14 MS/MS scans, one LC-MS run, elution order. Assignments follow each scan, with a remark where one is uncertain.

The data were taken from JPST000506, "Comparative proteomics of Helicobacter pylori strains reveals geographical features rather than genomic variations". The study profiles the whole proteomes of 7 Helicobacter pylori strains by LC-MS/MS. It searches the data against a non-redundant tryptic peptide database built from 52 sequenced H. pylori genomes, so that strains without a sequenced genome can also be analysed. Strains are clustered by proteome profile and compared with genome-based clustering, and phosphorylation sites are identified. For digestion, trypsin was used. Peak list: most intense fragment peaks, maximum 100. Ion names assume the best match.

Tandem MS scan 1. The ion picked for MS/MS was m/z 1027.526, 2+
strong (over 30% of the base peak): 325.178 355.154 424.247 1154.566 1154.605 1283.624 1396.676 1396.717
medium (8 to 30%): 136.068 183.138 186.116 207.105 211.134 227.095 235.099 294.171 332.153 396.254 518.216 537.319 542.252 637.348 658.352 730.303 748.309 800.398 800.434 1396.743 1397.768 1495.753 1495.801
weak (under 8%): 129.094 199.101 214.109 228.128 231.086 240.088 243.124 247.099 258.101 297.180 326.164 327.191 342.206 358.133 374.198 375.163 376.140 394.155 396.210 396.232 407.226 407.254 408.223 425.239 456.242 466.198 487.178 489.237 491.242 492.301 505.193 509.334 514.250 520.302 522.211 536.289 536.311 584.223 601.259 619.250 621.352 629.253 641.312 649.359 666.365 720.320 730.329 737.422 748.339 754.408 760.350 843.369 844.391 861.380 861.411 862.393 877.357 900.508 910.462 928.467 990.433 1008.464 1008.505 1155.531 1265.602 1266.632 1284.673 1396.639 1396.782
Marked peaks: 536.311 y4; 637.348 y5; 800.434 y6; 928.467 y7; 1154.566 y9; 1283.624 y10; 1396.717 y11; 1495.753 y12; 910.462 y15²⁺; 332.153 b3; 658.352 b6; 1265.602 y10-H2O; 542.252 b5-NH3; 754.408 b7-NH3; 456.242 NVLE internal; 748.309 PEQYTE internal
Call: AYPLNVLEPEQYTELFK (0.99)
Bond coverage: 10 of 16
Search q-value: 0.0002
Observed mass: 2053.037 Da
Order not shown by the fragments: A1-Y2, L4-N5, P9-E10, E14-K17

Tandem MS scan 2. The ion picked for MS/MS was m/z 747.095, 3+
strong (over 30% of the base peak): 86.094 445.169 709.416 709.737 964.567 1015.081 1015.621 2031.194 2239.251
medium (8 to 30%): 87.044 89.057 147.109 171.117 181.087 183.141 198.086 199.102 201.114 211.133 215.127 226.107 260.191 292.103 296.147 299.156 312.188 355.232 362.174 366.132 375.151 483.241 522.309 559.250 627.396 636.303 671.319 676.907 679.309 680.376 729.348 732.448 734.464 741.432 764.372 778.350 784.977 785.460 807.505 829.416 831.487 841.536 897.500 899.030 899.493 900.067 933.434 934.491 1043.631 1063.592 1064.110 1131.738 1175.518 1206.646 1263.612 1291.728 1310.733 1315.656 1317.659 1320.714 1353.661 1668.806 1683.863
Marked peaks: 807.505 y7; 784.977 y15²⁺; 841.536 y16²⁺; 899.030 y17²⁺; 964.567 y18²⁺; 1015.081 y19²⁺; 1063.592 y20²⁺; 312.188 b3; 1206.646 b12; 741.432 parent-NH3³⁺; 86.094 imm(L/I)
Call: LPTMDIGGPRAPLISLYIALK (0.90)
Bond coverage: 8 of 20
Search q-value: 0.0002
Observed mass: 2238.263 Da
Order not shown by the fragments: G7-P12, S15-K21

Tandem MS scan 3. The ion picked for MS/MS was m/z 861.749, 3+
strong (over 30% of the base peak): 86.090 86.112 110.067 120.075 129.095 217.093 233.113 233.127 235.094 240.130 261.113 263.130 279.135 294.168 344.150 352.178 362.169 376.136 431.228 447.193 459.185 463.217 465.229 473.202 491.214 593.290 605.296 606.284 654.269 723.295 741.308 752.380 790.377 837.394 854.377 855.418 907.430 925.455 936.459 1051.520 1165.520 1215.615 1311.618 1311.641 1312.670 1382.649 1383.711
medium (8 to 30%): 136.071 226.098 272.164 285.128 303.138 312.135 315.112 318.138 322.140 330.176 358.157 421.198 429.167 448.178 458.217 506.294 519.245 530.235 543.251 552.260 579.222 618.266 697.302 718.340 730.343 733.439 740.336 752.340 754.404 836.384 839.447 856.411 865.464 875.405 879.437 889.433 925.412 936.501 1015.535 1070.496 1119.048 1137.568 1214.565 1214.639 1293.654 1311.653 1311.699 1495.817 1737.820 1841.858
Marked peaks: 605.296 y5; 752.380 y6; 865.464 y7; 936.501 y8; 1051.520 y9; 1214.565 y10; 1311.641 y11; 1382.649 y12; 217.093 b2-H2O; 330.176 b3-H2O; 1070.496 b9-H2O
Call: FSIPYTEYSIAPYDAIFSSHFK (0.45); FSIPYTEYSIAPYDALFSSHFK (0.45)
Mass alone cannot separate the I and L versions.
Observed mass: 2582.225 Da

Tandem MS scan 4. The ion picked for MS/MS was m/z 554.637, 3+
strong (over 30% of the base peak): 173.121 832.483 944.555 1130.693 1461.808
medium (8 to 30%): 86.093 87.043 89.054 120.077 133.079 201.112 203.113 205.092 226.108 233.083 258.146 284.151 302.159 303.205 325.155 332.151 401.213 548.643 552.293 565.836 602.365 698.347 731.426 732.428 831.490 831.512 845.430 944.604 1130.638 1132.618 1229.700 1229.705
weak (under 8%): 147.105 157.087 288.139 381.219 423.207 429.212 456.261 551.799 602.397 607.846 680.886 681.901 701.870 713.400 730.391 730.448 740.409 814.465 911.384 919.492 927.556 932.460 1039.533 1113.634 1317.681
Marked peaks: 602.365 y4; 730.448 y5; 831.490 y6; 944.555 y7; 1130.638 y8; 565.836 y8²⁺; 1229.705 y9; 680.886 y10²⁺; 1461.808 y11; 713.400 y5-NH3; 814.465 y6-NH3; 927.556 y7-NH3; 1113.634 y8-NH3; 548.643 parent-H2O³⁺
Call: SLTMVWLTQWLRK (0.99)
Bond coverage: 8 of 12
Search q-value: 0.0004
Observed mass: 1660.889 Da
Order not shown by the fragments: S1-L2, W10-K13

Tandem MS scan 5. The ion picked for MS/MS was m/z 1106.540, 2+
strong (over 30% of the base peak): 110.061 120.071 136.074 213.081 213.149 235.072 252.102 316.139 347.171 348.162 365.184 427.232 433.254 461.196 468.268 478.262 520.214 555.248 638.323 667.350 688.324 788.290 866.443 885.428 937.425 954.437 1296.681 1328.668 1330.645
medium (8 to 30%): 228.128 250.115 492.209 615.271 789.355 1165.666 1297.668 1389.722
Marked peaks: 1328.668 y11; 1296.681 b11; 348.162 b3-NH3; 954.437 b8-NH3; 136.074 imm(Y)
Call: HNLINYESVLLETMTC[Carbamidomethyl]FK (0.60)
Observed mass: 2211.065 Da

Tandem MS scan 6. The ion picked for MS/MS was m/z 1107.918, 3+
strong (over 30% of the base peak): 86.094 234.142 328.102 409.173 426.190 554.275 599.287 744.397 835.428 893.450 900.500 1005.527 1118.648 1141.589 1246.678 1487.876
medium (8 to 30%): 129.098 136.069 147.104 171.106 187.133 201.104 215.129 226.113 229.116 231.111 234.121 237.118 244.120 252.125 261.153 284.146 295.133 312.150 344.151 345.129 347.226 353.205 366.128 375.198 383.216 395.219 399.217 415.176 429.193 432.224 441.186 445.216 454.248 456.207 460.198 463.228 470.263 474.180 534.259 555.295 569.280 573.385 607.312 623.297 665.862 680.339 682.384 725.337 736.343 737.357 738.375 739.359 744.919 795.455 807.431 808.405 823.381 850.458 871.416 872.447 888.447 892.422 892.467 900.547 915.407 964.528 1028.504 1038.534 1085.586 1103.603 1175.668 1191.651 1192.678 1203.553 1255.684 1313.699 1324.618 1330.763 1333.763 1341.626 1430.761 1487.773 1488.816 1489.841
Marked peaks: 234.142 y2; 347.226 y3; 573.385 y5; 900.500 y8; 1191.651 y10; 1430.761 y13; 1487.773 y14; 744.397 y14²⁺; 1038.534 y19²⁺; 399.217 b4; 470.263 b5; 835.428 b8; 892.467 b9; 1005.527 b10; 1246.678 b13; 807.431 a8; 429.193 VEAE internal; 456.207 KPDD internal; 554.275 PDDIL internal; 86.094 imm(L/I)
Call: LGVEAEVHGIIGATENMIGPAAYKPDDILISK (0.90)
Bond coverage: 13 of 31
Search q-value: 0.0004
Organism: Helicobacter pylori
Observed mass: 3320.732 Da
Order not shown by the fragments: L1-E4, E6-H8, I11-A13, T14-I18, P20-A22, Y23-K24, P25-D27, S31-K32

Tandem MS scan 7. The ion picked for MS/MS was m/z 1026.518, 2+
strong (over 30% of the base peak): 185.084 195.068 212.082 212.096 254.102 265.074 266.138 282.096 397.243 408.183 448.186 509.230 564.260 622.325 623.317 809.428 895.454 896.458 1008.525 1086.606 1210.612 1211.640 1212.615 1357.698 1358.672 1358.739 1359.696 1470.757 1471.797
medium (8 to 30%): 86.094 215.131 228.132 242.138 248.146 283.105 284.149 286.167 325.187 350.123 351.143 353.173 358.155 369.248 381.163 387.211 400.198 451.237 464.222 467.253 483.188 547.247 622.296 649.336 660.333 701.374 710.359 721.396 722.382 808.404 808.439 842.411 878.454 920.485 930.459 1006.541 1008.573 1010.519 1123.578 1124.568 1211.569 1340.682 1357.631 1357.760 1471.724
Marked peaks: 408.183 y3; 509.230 y4; 622.325 y5; 721.396 y6; 808.439 y7; 895.454 y8; 1008.525 y9; 1123.578 y10; 1210.612 y11; 1470.757 y13; 86.094 imm(L/I)
Call: NPSPSVIFSDLSSVLTC[Carbamidomethyl]TK (0.99)
Bond coverage: 10 of 18
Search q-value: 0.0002
Observed mass: 2051.021 Da
Order not shown by the fragments: N1-V6, I7-F8, C17-K19

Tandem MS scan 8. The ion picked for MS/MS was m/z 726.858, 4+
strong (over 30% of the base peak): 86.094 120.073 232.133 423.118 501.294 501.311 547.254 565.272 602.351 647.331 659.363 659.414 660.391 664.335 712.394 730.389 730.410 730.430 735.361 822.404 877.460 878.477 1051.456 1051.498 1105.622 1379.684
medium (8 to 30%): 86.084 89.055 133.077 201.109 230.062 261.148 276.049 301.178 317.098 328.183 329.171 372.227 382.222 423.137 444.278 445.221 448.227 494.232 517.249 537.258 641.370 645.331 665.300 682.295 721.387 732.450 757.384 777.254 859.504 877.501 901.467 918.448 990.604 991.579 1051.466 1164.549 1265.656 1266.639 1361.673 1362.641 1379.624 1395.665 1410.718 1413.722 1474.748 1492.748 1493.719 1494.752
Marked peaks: 501.311 y5; 602.351 y6; 730.430 y8; 877.501 y9; 1105.622 y11; 494.232 b4; 565.272 b5; 664.335 b6; 735.361 b7; 822.404 b8; 1051.466 b10; 1164.549 b11; 1379.624 b14; 1492.748 b15; 641.370 y7-H2O; 712.394 y8-H2O; 1395.665 y13-NH3; 1379.684 y27-NH3²⁺; 547.254 b5-H2O; 918.448 b9-H2O; 517.249 b10-H2O²⁺; 1362.641 b14-NH3; 1474.748 b15-H2O; 86.094 imm(L/I)
Call: ENIHAVASNDLSGAIFC[Carbamidomethyl]DLFAGTGIVGR (0.90)
Bond coverage: 14 of 27
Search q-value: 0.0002
Organism: Helicobacter pylori
Observed mass: 2903.403 Da
Order not shown by the fragments: E1-H4, N9-D10, S12-A14, F16-C17, D18-L19, A21-G22, G24-R28

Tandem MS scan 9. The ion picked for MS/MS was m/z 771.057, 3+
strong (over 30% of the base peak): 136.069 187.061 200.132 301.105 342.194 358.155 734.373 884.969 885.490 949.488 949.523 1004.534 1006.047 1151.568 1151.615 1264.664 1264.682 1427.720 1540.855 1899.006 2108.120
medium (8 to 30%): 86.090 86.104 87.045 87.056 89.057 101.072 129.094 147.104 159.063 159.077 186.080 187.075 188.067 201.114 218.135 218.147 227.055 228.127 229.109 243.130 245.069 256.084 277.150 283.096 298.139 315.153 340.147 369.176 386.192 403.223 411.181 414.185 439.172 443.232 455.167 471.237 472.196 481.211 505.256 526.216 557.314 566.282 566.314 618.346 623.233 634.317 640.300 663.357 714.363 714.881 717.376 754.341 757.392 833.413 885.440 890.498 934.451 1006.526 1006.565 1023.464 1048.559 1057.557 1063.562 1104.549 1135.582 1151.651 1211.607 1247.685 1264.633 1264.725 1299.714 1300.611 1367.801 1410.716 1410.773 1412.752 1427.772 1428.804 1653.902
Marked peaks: 218.147 y2; 403.223 y4; 566.282 y5; 734.373 y7; 890.498 y8; 1004.534 y9; 1151.615 y10; 1264.682 y11; 1427.720 y12; 714.363 y12²⁺; 1540.855 y13; 1653.902 y14; 884.969 y15²⁺; 949.488 y16²⁺; 1006.047 y17²⁺; 1410.716 y12-NH3; 2108.120 y18-NH3; 526.216 b5-NH3; 159.077 a2; 87.056 imm(N)
Call: DANLEDLLYLFNRPAYANAK (0.99)
Bond coverage: 14 of 19
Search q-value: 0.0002
Observed mass: 2310.149 Da
Order not shown by the fragments: D1-N3, P14-A15, A17-N18, A19-K20

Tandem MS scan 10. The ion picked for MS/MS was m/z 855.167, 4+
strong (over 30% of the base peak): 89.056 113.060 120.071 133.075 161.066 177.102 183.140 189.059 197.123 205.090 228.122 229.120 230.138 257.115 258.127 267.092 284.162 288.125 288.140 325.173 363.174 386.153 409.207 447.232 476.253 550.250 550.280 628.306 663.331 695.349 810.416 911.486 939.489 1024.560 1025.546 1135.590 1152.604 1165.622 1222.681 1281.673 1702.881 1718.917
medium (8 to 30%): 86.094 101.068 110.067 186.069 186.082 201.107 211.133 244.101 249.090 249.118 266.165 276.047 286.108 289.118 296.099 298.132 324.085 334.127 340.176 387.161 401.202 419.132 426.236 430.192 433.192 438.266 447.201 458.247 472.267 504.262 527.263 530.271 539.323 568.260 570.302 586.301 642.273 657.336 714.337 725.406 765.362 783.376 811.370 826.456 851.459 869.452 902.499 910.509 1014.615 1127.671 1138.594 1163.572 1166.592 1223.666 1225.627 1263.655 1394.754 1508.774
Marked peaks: 550.280 y4; 810.416 y6; 911.486 y7; 1024.560 y8; 1152.604 y9; 1281.673 y10; 1394.754 y11; 1508.774 y12; 1718.917 y14; 288.140 b3; 458.247 b5; 586.301 b6; 657.336 b7; 447.232 y7-H2O²⁺; 504.262 y8-NH3²⁺; 1135.590 y9-NH3; 1263.655 y10-H2O; 851.459 y14-NH3²⁺; 426.236 NTPL internal; 527.263 FLHE internal; 86.094 imm(L/I)
Call: GMVLGQALDC[Carbamidomethyl]YFENTPLNLEQLTFLHEHK (0.90)
Bond coverage: 13 of 28
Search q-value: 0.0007
Observed mass: 3416.639 Da
Order not shown by the fragments: G1-V3, L4-G5, L8-T15, P16-L17, F24-L25, H26-K29

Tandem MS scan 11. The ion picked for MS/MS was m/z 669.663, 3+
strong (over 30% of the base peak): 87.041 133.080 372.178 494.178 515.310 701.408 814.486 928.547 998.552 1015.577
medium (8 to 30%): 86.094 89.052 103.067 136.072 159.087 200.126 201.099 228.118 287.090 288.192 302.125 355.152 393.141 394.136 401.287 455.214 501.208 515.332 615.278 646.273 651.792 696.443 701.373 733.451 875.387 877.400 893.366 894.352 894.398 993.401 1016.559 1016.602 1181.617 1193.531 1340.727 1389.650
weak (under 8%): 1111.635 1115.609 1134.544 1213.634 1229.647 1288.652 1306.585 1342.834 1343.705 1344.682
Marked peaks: 401.287 y3; 515.332 y4; 701.408 y5; 814.486 y6; 928.547 y7; 1015.577 y8; 1229.647 y10; 1343.705 y11; 893.366 b8; 1306.585 b12; 998.552 y8-NH3; 646.273 b6-H2O; 393.141 YND internal; 86.094 imm(L/I)
Call: DGNITYNDVSNLWNIIR (0.99)
Bond coverage: 9 of 16
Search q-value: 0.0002
Organism: Helicobacter pylori
Observed mass: 2005.967 Da
Order not shown by the fragments: D1-Y6, I15-R17

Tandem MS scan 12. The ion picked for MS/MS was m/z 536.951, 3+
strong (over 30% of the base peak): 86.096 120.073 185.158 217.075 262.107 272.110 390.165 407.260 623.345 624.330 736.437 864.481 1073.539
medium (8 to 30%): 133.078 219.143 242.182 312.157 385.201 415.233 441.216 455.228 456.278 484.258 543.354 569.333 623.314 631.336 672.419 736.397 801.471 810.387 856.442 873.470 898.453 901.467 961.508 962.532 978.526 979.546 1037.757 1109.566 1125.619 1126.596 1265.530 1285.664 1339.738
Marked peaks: 407.260 y3; 623.345 y5; 736.437 y6; 864.481 y7; 978.526 y8; 385.201 b4; 631.336 b6; 961.508 y8-NH3; 86.096 imm(L/I)
Call: DGVLVFNQISEFLK (0.90)
Bond coverage: 6 of 13
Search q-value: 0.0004
Observed mass: 1607.831 Da
Order not shown by the fragments: D1-L4, V5-F6, S10-E11, F12-K14

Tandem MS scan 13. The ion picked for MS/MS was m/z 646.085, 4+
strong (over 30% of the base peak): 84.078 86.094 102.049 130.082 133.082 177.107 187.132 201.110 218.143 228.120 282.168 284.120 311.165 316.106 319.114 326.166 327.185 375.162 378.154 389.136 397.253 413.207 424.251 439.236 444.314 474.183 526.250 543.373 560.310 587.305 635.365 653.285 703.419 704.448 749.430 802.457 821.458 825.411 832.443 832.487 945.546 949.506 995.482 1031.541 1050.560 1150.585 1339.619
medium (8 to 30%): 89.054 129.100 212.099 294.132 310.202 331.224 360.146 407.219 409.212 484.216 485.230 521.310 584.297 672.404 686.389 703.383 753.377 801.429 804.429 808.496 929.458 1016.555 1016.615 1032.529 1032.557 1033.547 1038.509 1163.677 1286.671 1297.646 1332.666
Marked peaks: 444.314 y4; 703.419 y6; 945.546 y8; 212.099 b2; 424.251 b4; 521.310 b5; 749.430 b7; 949.506 b9; 1050.560 b10; 686.389 y6-NH3; 802.457 b8-H2O; 1032.529 b10-H2O; 526.250 PIDAE internal; 86.094 imm(L/I)
Call: NPVLPIDAETLSADEALEC[Carbamidomethyl]VLLAK (0.90)
Bond coverage: 9 of 23
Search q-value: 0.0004
Organism: Helicobacter pylori
Observed mass: 2580.311 Da
Order not shown by the fragments: N1-P2, V3-L4, I6-D7, A8-E9, L11-A16, L17-E18, C19-V20, L21-K24

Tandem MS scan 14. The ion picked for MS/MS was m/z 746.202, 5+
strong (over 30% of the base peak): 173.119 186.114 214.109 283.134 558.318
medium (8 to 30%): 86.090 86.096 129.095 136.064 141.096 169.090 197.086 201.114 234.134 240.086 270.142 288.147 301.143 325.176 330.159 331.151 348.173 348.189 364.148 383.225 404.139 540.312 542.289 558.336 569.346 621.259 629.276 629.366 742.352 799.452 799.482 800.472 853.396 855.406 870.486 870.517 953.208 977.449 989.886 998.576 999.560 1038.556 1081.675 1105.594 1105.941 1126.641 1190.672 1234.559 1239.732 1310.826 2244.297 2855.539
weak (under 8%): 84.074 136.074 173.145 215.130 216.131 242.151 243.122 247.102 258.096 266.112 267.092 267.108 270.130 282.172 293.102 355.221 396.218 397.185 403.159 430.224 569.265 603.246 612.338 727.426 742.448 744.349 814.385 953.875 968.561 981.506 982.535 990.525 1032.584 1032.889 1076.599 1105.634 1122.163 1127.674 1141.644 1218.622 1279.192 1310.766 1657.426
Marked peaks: 348.189 y3; 558.318 y5; 629.366 y6; 742.448 y7; 799.482 y8; 870.517 y9; 998.576 y10; 1126.641 y11; 1239.732 y12; 1310.766 y13; 1122.163 y21²⁺; 1190.672 y22²⁺; 1038.556 y28³⁺; 1657.426 y30²⁺; 216.131 y2-H2O; 540.312 y5-H2O; 612.338 y6-NH3; 396.218 b4-H2O; 242.151 AGL internal; 86.096 imm(L/I); 136.074 imm(Y)
Call: NVSLSIEQYEAIHEAYQILSKALKQAGLAPLNSK (0.90)
Bond coverage: 14 of 33
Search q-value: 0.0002
Organism: Helicobacter pylori
Observed mass: 3725.974 Da
Order not shown by the fragments: N1-L4, S5-I6, E7-I12, E14-K21, P30-L31, N32-K34